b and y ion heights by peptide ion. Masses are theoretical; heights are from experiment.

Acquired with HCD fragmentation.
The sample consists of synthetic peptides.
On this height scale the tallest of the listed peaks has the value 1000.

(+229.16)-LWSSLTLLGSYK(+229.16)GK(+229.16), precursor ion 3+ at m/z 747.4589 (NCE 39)
BEGIN PEAKS
343.254[1000] b1
376.276[180] y1
395.781[100] y3++
433.297[410] y2
477.313[170] y4++
520.829[200] y5++
529.334[300] b2
549.340[380] y6++
605.882[250] y7++
616.366[170] b3
662.424[150] y8++
703.398[230] b4
712.948[200] y9++
769.490[90] y10++
790.555[110] y3
813.006[120] y11++
816.482[170] b5
856.522[210] y12++
904.540[60] b12++
917.529[210] b6
933.050[20] b13++
949.561[290] y13++
953.618[60] y4
1030.613[110] b7
1040.651[70] y5
1097.672[290] y6
1143.698[70] b8
1200.719[30] b9
1210.756[120] y7
1287.751[20] b10
1323.840[40] y8
1424.888[30] y9
END PEAKS

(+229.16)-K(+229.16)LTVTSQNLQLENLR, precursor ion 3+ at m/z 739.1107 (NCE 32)
BEGIN PEAKS
175.119[260] y1
288.203[80] y2
294.218[170] b1++
350.760[250] b2++
401.284[900] b3++
402.246[290] y3
450.818[750] b4++
501.342[730] b5++
531.289[220] y4
544.858[390] b6++
564.312[10] y9++
587.428[60] b1
608.887[600] b7++
644.373[350] y5
665.908[1000] b8++
700.512[20] b2
722.450[530] b9++
772.431[380] y6
786.480[340] b10++
801.560[50] b3
843.022[70] b11++
885.515[180] y7
900.628[50] b4
907.543[70] b12++
964.565[40] b13++
999.558[200] y8
1021.107[60] b14++
1088.708[30] b6
1127.617[70] y9
1214.649[80] y10
1315.696[60] y11
1414.765[10] y12
END PEAKS

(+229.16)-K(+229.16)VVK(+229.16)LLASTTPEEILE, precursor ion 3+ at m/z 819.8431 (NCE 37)
BEGIN PEAKS
148.060[240] y1
261.145[420] y2
294.218[10] b1++
343.752[20] b2++
374.229[10] y3
393.286[30] b3++
571.915[170] b4++
587.428[80] b1
628.457[260] b5++
684.999[460] b6++
720.518[540] b7++
764.034[470] b8++
785.565[50] b3
814.558[470] b9++
865.081[1000] b10++
978.129[440] b12++
1042.650[630] b13++
1099.192[70] b14++
1142.823[20] b4
1255.907[30] b5
1368.991[30] b6
1440.028[20] b7
1527.060[10] b8
END PEAKS

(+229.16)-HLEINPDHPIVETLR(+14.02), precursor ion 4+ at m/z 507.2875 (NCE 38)
BEGIN PEAKS
184.118[110] b1++
189.135[310] y1
240.660[100] b2++
302.219[50] y2
305.182[420] b3++
361.724[70] b4++
367.229[1000] b1
395.879[30] b8+++
403.266[140] y3
418.745[150] b5++
421.261[110] y7++
480.313[380] b2
489.790[140] y8++
516.279[40] y13+++
524.785[60] b7++
532.309[270] y4
547.304[40] y9++
593.314[50] b8++
595.830[170] y10++
609.356[820] b3
631.377[550] y5
652.852[90] y11++
722.440[110] b4
744.461[230] y6
836.483[120] b5
841.514[920] y7
978.573[100] y8
1048.562[150] b7
1093.600[30] y9
1190.653[30] y10
END PEAKS

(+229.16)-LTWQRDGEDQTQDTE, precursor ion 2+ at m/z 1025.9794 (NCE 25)
BEGIN PEAKS
148.060[10] y1
249.108[10] y2
343.254[100] b1
444.302[50] b2
492.194[30] y4
593.241[30] y5
608.320[20] b8++
630.381[30] b3
665.833[380] b9++
721.300[130] y6
729.862[60] b10++
758.440[20] b4
780.386[60] b11++
836.327[10] y7
844.416[180] b12++
901.929[1000] b13++
914.541[20] b5
952.453[200] b14++
1022.391[70] y9
1029.568[170] b6
1215.632[20] b8
1293.519[10] y11
1330.659[90] b9
END PEAKS

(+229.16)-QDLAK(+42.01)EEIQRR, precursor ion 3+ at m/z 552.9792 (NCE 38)
BEGIN PEAKS
166.114[20] y2++
175.119[540] y1
230.143[30] y3++
286.685[390] y4++
331.220[40] y2
351.206[370] y5++
358.229[140] b1
414.245[90] b5++
415.728[40] y6++
459.279[70] y3
473.256[900] b2
478.766[40] b6++
500.780[100] y7++
536.299[100] y8++
543.287[20] b7++
572.363[70] y4
586.340[460] b3
592.841[1000] y9++
650.354[220] y10++
657.377[550] b4
701.405[50] y5
741.909[320] b10++
827.482[220] b5
830.448[50] y6
956.525[150] b6
1000.553[20] y7
1085.568[120] b7
1198.652[20] b8
END PEAKS

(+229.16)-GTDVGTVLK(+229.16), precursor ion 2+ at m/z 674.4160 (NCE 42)
BEGIN PEAKS
287.192[190] b1
376.276[590] y1
388.239[100] b2
489.360[300] y2
503.266[1000] b3
588.428[100] y3
602.335[130] b4
659.356[130] b5
689.476[50] y4
746.497[150] y5
760.404[230] b6
845.566[120] y6
859.472[150] b7
960.593[30] y7
972.556[80] b8
1061.640[20] y8
END PEAKS

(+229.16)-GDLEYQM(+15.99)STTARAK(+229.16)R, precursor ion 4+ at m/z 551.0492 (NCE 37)
BEGIN PEAKS
175.119[100] y1
277.522[17] y5+++
311.205[17] y6+++
344.887[33] y7+++
373.898[33] y8+++
402.219[250] b2
415.780[17] y5++
422.910[33] y9+++
465.596[33] y10+++
515.303[417] b3
516.827[133] y7++
519.951[100] y11+++
560.343[483] y8++
600.659[17] y13+++
633.861[183] y9++
644.345[1000] b4
676.359[50] b14+++
697.890[67] y10++
779.422[83] y11++
807.409[167] b5
935.467[50] b6
END PEAKS

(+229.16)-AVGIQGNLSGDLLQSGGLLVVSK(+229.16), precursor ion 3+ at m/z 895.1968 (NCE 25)
BEGIN PEAKS
376.276[1000] y1
463.308[1000] y2
562.376[1000] y3
661.445[1000] y4
774.529[1000] y5
851.501[500] y15++
1467.837[500] b13
END PEAKS

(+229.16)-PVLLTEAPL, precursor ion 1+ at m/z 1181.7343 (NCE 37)
BEGIN PEAKS
229.155[60] y2
327.223[40] b1
426.291[890] b2
539.375[1000] b3
652.460[520] b4
753.507[330] b5
882.550[340] b6
953.587[110] b7
END PEAKS

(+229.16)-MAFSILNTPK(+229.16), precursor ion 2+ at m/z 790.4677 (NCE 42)
BEGIN PEAKS
361.211[560] b1
376.276[350] y1
432.248[510] b2
473.328[1000] y2
574.376[130] y3
579.316[310] b3
666.348[520] b4
688.419[100] y4
779.432[220] b5
801.503[80] y5
892.516[110] b6
1006.559[80] b7
END PEAKS